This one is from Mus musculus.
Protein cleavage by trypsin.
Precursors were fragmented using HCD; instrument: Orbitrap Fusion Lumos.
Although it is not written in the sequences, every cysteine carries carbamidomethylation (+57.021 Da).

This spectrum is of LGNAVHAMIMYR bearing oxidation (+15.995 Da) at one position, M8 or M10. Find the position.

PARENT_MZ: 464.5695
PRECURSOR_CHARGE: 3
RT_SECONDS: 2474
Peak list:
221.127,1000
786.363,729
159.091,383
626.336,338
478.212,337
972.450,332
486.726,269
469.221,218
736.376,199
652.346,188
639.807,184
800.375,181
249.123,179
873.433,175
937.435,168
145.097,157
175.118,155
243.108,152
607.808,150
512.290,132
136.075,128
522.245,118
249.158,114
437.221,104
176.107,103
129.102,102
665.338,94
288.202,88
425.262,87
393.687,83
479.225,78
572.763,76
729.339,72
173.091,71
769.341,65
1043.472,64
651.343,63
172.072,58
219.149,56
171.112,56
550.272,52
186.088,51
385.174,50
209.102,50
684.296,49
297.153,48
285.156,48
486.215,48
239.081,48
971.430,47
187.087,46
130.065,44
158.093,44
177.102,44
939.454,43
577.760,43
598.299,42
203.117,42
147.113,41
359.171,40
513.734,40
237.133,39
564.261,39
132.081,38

The modification is on M10: LGNAVHAMIM(+15.99)YR. The signal assigned to y3^2 at 243.108 and y4 at 598.299 is compatible with M10 and not with M8.

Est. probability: 95%
Close rivals: LGNAVHAM(+15.99)IMYR (5%)
Marked peaks (first sequence):
mz,ion
469.221,y7^2
736.376,y6-CH4SO
639.807,y11^2
800.375,y6
873.433,y7-CH4SO
937.435,y7
175.118,y1
243.108,y3^2
607.808,y11-CH4SO^2
136.075,immonium Y
437.221,y7-CH4SO^2
665.338,y5-CH4SO
729.339,y5
171.112,b2
285.156,b3
158.093,y1-NH3
598.299,y4
Probably mixed in: TFTAWCNSHLR, 3+, precursor 464.89. Ions: b2 249.123, y2 288.202, y3 425.262, y4 512.290, y5 626.336, y6 786.363, y7 972.450